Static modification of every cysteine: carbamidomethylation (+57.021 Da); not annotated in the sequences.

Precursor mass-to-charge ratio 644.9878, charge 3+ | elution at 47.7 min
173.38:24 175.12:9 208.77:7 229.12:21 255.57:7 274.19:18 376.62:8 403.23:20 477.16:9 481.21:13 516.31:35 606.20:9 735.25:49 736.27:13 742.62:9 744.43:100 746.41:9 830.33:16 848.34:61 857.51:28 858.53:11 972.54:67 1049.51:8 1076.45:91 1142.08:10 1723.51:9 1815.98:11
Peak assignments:
175.12  y1 +R
274.19  y2 +V
403.23  y3 +E
516.31  y4 +L
744.43  y6 +VE
857.51  y7 +L
972.54  y8 +D
477.16  b4
606.20  b5 +E
735.25  b6 +E
848.34  b7 +L
1076.45  b9 +LD
830.33  b7-H2O
229.12  int. LD
Possible sequences:
1) M(ox)VDDEELLDLVELEVR 99%
Elemental formula: C82H137N19O32S
Explained intensity: 79%
Bonds covered: 11 of 15
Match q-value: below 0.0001
Protein: Elongation factor Tu (tuf, A0A0D8FWX0)
Position in protein: 141-156
Taxon: Ferrimicrobium acidiphilum
Termini: one end was not made by the enzyme

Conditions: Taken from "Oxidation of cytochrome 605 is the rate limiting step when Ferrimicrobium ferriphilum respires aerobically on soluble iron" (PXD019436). The sample was sourced from Ferrimicrobium acidiphilum DSM 19497. Experimental condition: strain: DSM 19497; material: cells. Proteins were digested with trypsin. Spectra from Orbitrap Fusion, fragmentation method HCD.